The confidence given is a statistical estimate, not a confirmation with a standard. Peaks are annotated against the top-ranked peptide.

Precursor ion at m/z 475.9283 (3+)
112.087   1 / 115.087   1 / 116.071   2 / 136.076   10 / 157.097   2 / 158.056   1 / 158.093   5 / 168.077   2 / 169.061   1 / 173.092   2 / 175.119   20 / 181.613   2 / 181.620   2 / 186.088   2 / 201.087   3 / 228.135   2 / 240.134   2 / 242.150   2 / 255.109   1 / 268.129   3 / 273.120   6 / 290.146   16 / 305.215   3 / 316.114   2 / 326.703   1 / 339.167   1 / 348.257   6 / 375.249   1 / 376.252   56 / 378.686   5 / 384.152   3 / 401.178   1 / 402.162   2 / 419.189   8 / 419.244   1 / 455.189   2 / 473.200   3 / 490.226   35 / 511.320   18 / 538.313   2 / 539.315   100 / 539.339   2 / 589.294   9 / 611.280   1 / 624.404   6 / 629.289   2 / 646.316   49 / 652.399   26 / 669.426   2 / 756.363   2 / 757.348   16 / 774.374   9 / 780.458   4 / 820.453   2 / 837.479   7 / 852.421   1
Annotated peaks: 175.119: y1 +R; 290.146: y2 +D; 419.189: y3 +E; 490.226: y4 +A; 589.294: y5 +V; 646.316: y6 +G; 774.374: y7 +Q; 376.252: b1 +[TMTpro]-A; 539.315: b2 +Y; 652.399: b3 +L; 780.458: b4 +Q; 837.479: b5 +G; 158.093: y1-NH3; 273.120: y2-NH3; 401.178: y3-H2O; 402.162: y3-NH3; 473.200: y4-NH3; 629.289: y6-NH3; 756.363: y7-H2O; 757.348: y7-NH3; 378.686: y7-H2O^2; 820.453: b5-NH3; 348.257: a1; 511.320: a2; 624.404: a3; 157.097: internal GV; 173.092: internal AE-CO; 186.088: internal QG; 201.087: internal AE; 228.135: internal GVA; 242.150: internal LQ; 316.114: internal AED; 112.087: Imm-R-NH3; 136.076: Imm-Y; 305.215: cleaved tag
Candidate sequences: {"[TMTpro]-AYLQGVAEDR": "99%"}
Mods: a TMTpro tag on the N-terminus | Molecular formula: C56[13C]7H101N15[15N]2O20 | Theoretical neutral mass: 1424.7584 Da | Error: +3.2 ppm | Explained intensity: 93% | Bonds covered: 9 of 9 | From protein: Protein piccolo (Pclo, Q9QYX7) | Observed mass: 1424.763 Da | Order taken from the database: none

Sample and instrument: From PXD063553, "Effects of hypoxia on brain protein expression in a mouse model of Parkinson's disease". Species of origin: Mus musculus. Substantia nigra lysed in urea/SDS EPPS buffer, reduced, alkylated, SP3 cleanup, Lys-C/trypsin digestion, TMTpro labelling and pooling; Fe-NTA phosphopeptide enrichment, flow-through for total proteome with basic reversed-phase fractionation; Orbitrap Fusion Lumos/Eclipse LC-MS/MS. Conditions of this sample: strain: C57BL/6J; material: substantia nigra; extract: phosphopeptide enrichment (Fe-NTA); method: TMTpro multiplex, Orbitrap LC-MS/MS; mixed conditions: alpha-synuclein monomer or preformed fibril injection, normoxia (21% oxygen) or hypoxia (11% oxygen). The digesting enzyme was trypsin. Which fragmentation method? HCD.